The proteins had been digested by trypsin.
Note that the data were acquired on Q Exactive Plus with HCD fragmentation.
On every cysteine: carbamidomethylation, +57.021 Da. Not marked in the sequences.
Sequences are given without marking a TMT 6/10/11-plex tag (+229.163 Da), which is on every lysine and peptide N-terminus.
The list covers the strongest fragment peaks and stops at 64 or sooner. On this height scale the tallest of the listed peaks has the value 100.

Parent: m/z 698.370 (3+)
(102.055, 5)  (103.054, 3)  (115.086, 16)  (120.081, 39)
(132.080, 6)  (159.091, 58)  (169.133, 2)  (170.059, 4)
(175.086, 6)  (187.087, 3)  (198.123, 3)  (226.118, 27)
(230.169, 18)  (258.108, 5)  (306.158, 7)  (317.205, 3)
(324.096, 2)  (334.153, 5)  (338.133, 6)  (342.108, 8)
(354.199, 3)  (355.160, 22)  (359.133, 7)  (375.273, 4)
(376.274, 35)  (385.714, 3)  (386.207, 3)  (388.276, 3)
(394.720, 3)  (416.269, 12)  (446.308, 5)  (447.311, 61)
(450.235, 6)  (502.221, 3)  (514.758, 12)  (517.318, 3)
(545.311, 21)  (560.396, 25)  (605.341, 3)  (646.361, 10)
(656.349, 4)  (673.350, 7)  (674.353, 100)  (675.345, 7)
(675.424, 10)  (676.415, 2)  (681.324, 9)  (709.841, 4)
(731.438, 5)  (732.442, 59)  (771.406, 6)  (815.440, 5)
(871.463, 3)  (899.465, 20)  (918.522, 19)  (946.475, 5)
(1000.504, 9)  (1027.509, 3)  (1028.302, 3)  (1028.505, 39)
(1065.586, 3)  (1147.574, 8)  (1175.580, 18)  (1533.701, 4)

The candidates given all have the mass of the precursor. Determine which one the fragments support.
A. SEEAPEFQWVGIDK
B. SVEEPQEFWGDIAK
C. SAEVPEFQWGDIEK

The answer is B. Matches among the b and y ions: 2 for A, 16 for B and 2 for C.

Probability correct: 0.99
Peak labels:
| m/z | ion |
|---|---|
| 376.274 | y1 +K |
| 447.311 | y2 +A |
| 560.396 | y3 +I |
| 675.424 | y4 +D |
| 732.442 | y5 +G |
| 918.522 | y6 +W |
| 1065.586 | y7 +F |
| 317.205 | b1 +S |
| 416.269 | b2 +V |
| 545.311 | b3 +E |
| 674.353 | b4 +E |
| 771.406 | b5 +P |
| 899.465 | b6 +Q |
| 1028.505 | b7 +E |
| 1175.580 | b8 +F |
| 1533.701 | b11 +WGD |
| 656.349 | b4-H2O |
| 388.276 | a2 |
| 517.318 | a3 |
| 646.361 | a4 |
| 1147.574 | a8 |
| 198.123 | int PQ-CO |
| 226.118 | int PQ |
| 258.108 | int QE |
| 306.158 | int FW-CO |
| 334.153 | int FW |
| 355.160 | int EPQ |
| 359.133 | int WGD |
| 102.055 | immonium E |
| 120.081 | immonium F |
| 159.091 | immonium W |
| 230.169 | whole tag |